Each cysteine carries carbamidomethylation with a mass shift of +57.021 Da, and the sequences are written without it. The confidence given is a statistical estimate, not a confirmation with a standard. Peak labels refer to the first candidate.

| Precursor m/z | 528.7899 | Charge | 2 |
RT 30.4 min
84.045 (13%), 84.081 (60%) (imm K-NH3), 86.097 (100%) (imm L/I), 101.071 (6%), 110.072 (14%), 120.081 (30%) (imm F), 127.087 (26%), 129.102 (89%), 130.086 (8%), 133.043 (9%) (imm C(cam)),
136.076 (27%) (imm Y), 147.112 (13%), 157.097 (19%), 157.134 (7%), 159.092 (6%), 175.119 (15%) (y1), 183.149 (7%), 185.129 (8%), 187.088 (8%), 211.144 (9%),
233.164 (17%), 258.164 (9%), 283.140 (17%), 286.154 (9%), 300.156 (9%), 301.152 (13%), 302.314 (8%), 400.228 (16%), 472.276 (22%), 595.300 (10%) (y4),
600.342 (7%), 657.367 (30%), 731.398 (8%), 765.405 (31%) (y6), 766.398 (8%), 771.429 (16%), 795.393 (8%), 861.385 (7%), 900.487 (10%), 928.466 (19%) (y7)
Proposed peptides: {"KYGLFICR": "probable, 85%"}
Mods: only the fixed ones; Theoretical neutral mass: 1055.5586 Da; Precursor mass error: +6.3 ppm; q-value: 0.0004; Stretches of unproven order: G3-L4, F5-C7

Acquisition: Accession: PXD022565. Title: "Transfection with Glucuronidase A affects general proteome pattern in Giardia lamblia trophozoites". The analysed material came from Giardia duodenalis assemblage B. Experimental condition: strain: WBC6; material: trophozoites; genotype: wild type (untransfected); medium: modified TYI-S-33. Enzyme used for proteolysis: trypsin. Note that the data were acquired on Q Exactive HF with HCD fragmentation.